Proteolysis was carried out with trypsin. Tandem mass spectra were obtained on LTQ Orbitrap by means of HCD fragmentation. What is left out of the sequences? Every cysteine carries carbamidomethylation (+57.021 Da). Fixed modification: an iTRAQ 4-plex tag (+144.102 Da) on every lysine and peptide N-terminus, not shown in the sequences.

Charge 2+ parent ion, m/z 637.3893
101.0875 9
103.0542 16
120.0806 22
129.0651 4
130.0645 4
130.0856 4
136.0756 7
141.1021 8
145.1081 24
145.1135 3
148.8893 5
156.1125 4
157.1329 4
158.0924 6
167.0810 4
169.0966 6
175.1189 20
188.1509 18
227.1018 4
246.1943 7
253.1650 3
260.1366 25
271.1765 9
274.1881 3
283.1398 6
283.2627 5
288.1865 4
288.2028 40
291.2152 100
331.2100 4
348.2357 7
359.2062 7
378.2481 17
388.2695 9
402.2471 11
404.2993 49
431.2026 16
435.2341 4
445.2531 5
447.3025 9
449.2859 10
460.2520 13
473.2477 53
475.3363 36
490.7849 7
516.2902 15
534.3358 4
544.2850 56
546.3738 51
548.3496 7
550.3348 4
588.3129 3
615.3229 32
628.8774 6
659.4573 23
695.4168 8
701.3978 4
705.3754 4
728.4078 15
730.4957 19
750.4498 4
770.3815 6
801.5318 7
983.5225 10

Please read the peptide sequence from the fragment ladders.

Neutral mass 1272.764 Da (precursor m/z 637.3893, 2+).

y ladder, read from the C-terminal end, beginning with water plus a proton (19.018):
y1 291.2152: +272.1974 = K(+144.10)
y2 404.2993: +113.0841 = L/I
y3 475.3363: +71.0370 = A
y4 546.3738: +71.0375 = A
y5 659.4573: +113.0835 = L/I
y6 730.4957: +71.0384 = A
y7 801.5318: +71.0361 = A
Remainder from the last y ion to MH+: 472.24 = a gap (residues unknown)

b ladder (N-terminus first), start = proton (1.007):
b1 260.1366: +259.1293 = D with the terminal +144.10
b2 359.2062: +99.0696 = V
b3 473.2477: +114.0415 = N
b4 544.2850: +71.0373 = A
b5 615.3229: +71.0379 = A
b6 728.4078: +113.0849 = L/I

DVNAAIAAIK matches; calculated mass 1272.765 Da. Caveat: nothing in these steps tells L from I.

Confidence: 99%
Fragment ions:
145.11 → intact tag
260.14 → b1
274.19 → y1-17
291.22 → y1
331.21 → a2
359.21 → b2
404.30 → y2
445.25 → a3
473.25 → b3
475.34 → y3
516.29 → a4
544.29 → b4
546.37 → y4
615.32 → b5
628.88 → p-17(2+)
659.46 → y5
728.41 → b6
730.50 → y6
801.53 → y7